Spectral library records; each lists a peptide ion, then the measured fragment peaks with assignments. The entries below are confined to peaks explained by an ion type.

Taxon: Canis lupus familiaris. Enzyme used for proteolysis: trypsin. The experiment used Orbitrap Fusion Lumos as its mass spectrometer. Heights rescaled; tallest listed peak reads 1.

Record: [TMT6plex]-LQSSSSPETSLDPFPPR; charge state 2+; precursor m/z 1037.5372
175.119, 0.054 "y1" | 230.170, 0.271 "tag ion" |
245.127, 0.029 "internal-PF" | 255.145, 0.038 "y2-17" |
272.172, 0.042 "y2" | 315.259, 0.087 "a1" |
343.254, 0.164 "b1" | 352.198, 0.344 "y3-17" |
369.225, 0.146 "y3" | 443.317, 0.038 "a2" |
471.313, 0.106 "b2" | 558.345, 0.057 "b3" |
613.346, 1.000 "y5" | 617.384, 0.039 "a4" |
645.378, 0.093 "b4" | 732.412, 0.092 "b5" |
791.447, 0.052 "a6" | 819.442, 0.109 "b6" |
1017.544, 0.041 "a8" | 1029.034, 0.043 "precursor-17(2+)" |
1045.532, 0.033 "b8" | 1255.635, 0.042 "y11" |
1461.740, 0.106 "b12"
Reliability: 99%

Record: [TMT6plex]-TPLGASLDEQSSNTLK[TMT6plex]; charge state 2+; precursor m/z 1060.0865
230.170, 1.000 "tag ion" | 268.165, 0.114 "internal-PLG" |
303.223, 0.486 "a1" | 316.152, 0.068 "internal-SLD" |
331.218, 0.738 "b1" | 376.276, 0.542 "y1" |
489.360, 0.240 "y2" | 541.356, 0.174 "b3" |
590.408, 0.187 "y3" | 598.378, 0.185 "b4" |
669.413, 0.221 "b5" | 704.451, 0.172 "y4" |
756.446, 0.119 "b6" | 791.483, 0.164 "y5" |
878.517, 0.254 "y6" | 984.554, 0.381 "b8" |
1006.575, 0.150 "y7" | 1113.594, 0.093 "b9" |
1135.612, 0.323 "y8" | 1241.666, 0.117 "b10" |
1250.643, 0.219 "y9" | 1450.753, 0.129 "y11" |
1578.822, 0.124 "y13" | 1788.957, 0.376 "y15"
Reliability: 99%